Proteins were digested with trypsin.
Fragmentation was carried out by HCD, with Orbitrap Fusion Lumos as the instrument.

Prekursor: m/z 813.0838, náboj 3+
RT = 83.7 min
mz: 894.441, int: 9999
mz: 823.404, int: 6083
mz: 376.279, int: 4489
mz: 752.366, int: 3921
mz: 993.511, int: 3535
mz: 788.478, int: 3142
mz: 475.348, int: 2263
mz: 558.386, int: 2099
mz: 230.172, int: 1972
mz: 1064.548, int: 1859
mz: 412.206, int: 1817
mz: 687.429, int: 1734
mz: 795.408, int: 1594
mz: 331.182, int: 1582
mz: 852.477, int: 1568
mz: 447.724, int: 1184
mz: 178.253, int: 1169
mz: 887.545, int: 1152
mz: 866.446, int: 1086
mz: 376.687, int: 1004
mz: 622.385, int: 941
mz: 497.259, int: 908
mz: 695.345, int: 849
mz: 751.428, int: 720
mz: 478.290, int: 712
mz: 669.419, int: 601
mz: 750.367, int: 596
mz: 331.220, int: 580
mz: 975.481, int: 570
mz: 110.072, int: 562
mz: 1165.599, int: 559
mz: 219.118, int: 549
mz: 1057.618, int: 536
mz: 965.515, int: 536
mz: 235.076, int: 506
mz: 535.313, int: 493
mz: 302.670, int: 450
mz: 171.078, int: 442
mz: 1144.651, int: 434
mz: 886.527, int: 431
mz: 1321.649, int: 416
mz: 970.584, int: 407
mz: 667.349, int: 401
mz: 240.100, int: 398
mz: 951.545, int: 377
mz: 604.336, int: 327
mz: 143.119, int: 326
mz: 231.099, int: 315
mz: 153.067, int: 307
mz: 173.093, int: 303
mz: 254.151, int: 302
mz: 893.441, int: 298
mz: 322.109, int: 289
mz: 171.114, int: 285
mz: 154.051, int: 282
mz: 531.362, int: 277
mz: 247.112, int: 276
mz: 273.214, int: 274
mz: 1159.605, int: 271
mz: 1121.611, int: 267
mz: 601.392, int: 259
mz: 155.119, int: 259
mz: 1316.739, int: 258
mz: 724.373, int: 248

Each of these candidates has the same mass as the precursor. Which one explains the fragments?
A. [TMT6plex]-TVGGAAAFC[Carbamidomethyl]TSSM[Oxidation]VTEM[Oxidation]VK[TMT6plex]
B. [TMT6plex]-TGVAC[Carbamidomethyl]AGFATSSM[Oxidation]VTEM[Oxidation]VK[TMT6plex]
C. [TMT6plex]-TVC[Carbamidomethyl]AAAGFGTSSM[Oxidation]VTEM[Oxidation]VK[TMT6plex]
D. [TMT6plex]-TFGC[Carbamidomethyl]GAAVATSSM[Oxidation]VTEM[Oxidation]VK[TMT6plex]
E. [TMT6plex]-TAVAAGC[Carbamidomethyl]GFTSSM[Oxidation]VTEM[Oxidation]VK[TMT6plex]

Candidate D. Looking at matched b and y ions, we get 9 for A, 10 for B, 9 for C, 16 for D and 9 for E.

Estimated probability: 0.99
Assigned peaks:
* 376.279 = y1 +K[TMT6plex]
* 475.348 = y2 +V
* 622.385 = y3 +M[Oxidation]
* 751.428 = y4 +E
* 852.477 = y5 +T
* 951.545 = y6 +V
* 331.220 = b1 +[TMT6plex]-T
* 478.290 = b2 +F
* 535.313 = b3 +G
* 695.345 = b4 +C[Carbamidomethyl]
* 752.366 = b5 +G
* 823.404 = b6 +A
* 894.441 = b7 +A
* 993.511 = b8 +V
* 1064.548 = b9 +A
* 1165.599 = b10 +T
* 558.386 = y3-CH4SO
* 687.429 = y4-CH4SO
* 788.478 = y5-CH4SO
* 887.545 = y6-CH4SO
* 1121.611 = y8-CH4SO
* 1321.649 = b12-H2O
* 667.349 = a4
* 724.373 = a5
* 795.408 = a6
* 866.446 = a7
* 965.515 = a8
* 143.119 = int(AV-CO)
* 171.114 = int(AV)
* 173.093 = int(AT)
* 219.118 = int(M[Oxidation]V-CO)
* 231.099 = int(TE)
* 235.076 = int(SM[Oxidation])
* 247.112 = int(M[Oxidation]V)
* 322.109 = int(SSM[Oxidation])
* 230.172 = tag ion